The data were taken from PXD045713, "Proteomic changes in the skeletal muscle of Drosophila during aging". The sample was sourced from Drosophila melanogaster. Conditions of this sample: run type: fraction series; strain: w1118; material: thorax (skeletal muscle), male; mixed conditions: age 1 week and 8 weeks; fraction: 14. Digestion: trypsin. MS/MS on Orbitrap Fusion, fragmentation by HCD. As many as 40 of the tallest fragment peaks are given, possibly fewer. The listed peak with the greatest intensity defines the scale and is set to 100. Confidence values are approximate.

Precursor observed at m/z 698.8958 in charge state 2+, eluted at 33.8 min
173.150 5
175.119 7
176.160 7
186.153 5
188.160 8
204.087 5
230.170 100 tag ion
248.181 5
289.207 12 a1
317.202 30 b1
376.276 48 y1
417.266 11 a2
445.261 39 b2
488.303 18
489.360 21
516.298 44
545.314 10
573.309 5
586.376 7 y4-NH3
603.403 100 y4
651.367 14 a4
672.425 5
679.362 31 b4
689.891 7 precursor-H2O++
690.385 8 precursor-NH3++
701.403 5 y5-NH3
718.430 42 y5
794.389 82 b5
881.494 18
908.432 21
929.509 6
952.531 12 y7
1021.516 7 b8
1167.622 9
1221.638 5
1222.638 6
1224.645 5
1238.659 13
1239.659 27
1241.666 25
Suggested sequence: [TMT6plex]-SQYADAVGK[TMT6plex]
How sure: about even, 50%
Next best: [TMT6plex]-SQAYDAVGK[TMT6plex] [about even, 45%]